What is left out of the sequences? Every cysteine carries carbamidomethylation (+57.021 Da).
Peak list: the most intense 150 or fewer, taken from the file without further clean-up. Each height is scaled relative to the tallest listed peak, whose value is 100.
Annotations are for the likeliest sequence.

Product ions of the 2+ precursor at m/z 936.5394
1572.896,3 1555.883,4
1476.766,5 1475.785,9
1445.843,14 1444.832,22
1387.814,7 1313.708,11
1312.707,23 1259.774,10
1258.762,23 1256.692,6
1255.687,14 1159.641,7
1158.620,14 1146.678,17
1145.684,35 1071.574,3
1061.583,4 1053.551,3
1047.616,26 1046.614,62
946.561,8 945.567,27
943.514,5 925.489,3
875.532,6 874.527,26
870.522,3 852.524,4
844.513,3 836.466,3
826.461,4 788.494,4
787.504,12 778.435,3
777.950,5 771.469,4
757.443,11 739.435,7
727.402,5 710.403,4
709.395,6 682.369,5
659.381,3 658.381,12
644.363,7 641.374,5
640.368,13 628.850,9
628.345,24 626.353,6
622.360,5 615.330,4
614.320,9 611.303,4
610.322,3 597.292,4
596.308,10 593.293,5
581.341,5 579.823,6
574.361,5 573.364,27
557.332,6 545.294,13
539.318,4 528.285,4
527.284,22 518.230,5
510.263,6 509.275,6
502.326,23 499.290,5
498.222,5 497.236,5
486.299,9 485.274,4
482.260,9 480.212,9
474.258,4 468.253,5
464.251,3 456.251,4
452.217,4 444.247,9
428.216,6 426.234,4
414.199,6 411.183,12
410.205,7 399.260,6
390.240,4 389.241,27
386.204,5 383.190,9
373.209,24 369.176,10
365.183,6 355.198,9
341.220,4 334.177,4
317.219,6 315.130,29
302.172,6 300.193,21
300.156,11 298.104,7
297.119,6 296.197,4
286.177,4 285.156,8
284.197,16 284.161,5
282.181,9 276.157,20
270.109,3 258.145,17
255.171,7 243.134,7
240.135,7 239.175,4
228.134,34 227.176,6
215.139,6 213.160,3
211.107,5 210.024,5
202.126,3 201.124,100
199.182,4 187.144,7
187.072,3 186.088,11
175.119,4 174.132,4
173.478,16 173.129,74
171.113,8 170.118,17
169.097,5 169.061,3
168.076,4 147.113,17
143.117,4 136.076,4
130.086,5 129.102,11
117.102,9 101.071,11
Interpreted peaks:
y1 +K: 147.113
y2 +E: 276.157
y3 +I: 389.241
y4 +I: 502.326
y5 +A: 573.364
y7 +SK(+86.04): 874.527
y8 +A: 945.567
y9 +T: 1046.614
y10 +V: 1145.684
y11 +L: 1258.762
y12 +E: 1387.814
y13 +G: 1444.832
y14 +Q: 1572.896
b2 +SL: 201.124
b3 +V: 300.193
b5 +QG: 485.274
b6 +E: 614.320
b7 +L: 727.402
y1-18: 129.102
y1-17: 130.086
y2-18: 258.145
y14-18(2+): 777.950
y14-17(2+): 778.435
b3-18: 282.181
b6-18: 596.308
b6-17: 597.292
b7-18: 709.395
a2: 173.129
internal GE-18: 169.061
internal QG: 186.088
internal GE: 187.072
internal II-28: 199.182
internal LV: 213.160
internal EL-28: 215.139
internal II: 227.176
internal VQ: 228.134
internal EL: 243.134
internal SK(+86.04)-18: 284.161
internal VQG: 285.156
internal K(+86.04)A: 286.177
internal QGE-18: 297.119
internal GEL: 300.156
internal SK(+86.04): 302.172
internal QGE: 315.130
internal LVQ: 341.220
internal ASK(+86.04)-18: 355.198
internal ASK(+86.04): 373.209
internal K(+86.04)AI: 399.260
internal VQGE: 414.199
internal QGEL: 428.216
internal ASK(+86.04)A: 444.247
internal TASK(+86.04): 474.258
imm Q: 101.071
a2 iso1: 174.132
b2 iso1: 202.126
b7-18 iso1: 710.403
y7 iso1: 875.532
y9 iso1: 1047.616
y10 iso1: 1146.678
y11 iso1: 1259.774
y13 iso1: 1445.843
Best hit: SLVQGELVTASK(+86.04)AIIEK, 0.90
Modifications: hydroxyisobutyrylation on K12; Mass error: +1.4 ppm; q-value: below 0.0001; Precursor neutral mass: 1871.064 Da; Order not fixed by the main ion series: S1-L2, S11-K12

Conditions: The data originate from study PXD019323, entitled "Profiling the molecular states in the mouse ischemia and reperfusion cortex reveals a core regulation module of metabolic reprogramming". Species: Mus musculus. The study examines how lactate accumulating during the ischemia stage of ischemic stroke affects brain injury through protein lysine lactylation. Label-free proteome and lactylproteome profiling compared mouse ischemic cortex from sham mice, mice after 6 h ischemia, and mice after 1.5 h ischemia plus 24 h reperfusion, with three replicates per group. The protein sample was treated with trypsin for digestion. Fragmentation by HCD; spectra measured on Q Exactive Plus.